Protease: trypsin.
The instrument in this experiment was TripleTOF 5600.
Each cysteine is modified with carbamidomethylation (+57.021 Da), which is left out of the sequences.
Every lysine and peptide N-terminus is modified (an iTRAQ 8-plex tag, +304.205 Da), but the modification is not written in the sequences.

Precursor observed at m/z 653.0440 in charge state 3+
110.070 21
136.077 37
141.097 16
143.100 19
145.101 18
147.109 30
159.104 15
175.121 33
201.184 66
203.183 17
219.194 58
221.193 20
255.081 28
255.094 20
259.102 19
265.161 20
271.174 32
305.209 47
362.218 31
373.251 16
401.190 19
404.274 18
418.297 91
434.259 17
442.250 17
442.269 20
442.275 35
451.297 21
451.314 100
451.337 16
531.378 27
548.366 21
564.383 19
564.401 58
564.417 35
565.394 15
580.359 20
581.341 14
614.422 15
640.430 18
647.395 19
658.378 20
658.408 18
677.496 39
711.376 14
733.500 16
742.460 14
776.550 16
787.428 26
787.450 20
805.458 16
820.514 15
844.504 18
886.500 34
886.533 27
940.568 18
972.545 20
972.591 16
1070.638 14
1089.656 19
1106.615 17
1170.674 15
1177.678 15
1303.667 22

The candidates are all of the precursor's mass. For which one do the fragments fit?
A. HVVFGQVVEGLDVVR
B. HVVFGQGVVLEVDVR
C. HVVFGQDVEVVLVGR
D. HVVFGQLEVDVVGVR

A (HVVFGQVVEGLDVVR). The b and y ion matches total 10 for A, 5 for B, 5 for C and 5 for D.

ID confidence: secure
Annotation: 175.121 -> y1, 373.251 -> y3, 658.378 -> y6, 787.428 -> y7, 886.500 -> y8, 442.269 -> b1, 271.174 -> b2++, 844.504 -> b5, 972.545 -> b6, 1170.674 -> b8, 110.070 -> imm(H), 305.209 -> intact tag